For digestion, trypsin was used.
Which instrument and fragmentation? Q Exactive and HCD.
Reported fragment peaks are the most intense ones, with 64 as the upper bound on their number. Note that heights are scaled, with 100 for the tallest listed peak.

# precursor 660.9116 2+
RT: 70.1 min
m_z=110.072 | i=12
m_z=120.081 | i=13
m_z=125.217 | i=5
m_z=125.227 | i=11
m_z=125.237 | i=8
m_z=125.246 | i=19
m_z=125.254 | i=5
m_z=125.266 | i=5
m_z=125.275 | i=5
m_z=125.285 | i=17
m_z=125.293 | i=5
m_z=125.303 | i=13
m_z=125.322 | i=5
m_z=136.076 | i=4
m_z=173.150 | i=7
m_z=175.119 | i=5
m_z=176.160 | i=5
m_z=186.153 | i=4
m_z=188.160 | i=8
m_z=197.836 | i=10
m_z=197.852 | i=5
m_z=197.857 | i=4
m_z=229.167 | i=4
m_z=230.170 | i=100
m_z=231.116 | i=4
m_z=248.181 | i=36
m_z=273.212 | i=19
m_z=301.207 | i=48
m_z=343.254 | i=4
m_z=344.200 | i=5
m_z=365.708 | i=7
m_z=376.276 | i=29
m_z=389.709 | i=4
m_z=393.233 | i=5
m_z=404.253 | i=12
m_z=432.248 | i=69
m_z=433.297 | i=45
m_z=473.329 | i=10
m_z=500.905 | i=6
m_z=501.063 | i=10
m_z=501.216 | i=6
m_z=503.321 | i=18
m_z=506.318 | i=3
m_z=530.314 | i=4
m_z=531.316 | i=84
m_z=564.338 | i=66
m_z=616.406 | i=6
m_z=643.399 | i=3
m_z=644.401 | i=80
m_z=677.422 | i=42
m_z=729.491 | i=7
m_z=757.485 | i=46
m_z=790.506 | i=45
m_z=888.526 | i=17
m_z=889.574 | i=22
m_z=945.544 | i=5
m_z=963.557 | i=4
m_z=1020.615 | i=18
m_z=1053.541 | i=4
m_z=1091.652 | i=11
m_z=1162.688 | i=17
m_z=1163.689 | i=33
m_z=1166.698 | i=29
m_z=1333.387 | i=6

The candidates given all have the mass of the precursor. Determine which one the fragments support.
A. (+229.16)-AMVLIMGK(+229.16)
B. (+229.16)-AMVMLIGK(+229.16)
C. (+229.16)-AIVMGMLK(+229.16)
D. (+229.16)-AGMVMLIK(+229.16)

(A)
Counting the matched b and y ions gives 14 for A, 10 for B, 6 for C and 4 for D.

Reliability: almost certain, 99%
Matched peaks: 230.170 is cleaved tag, 531.316 is b(3), 644.401 is b(4), 432.248 is b(2), 564.338 is y(3), 301.207 is b(1), 757.485 is b(5), 433.297 is y(2), 790.506 is y(5), 677.422 is y(4), 376.276 is y(1), 889.574 is y(6), 273.212 is a(1), 503.321 is a(3), 1020.615 is y(7), 888.526 is b(6), 404.253 is a(2), 729.491 is a(5), 616.406 is a(4), 945.544 is b(7), 344.200 is int(MVL), 231.116 is int(MV)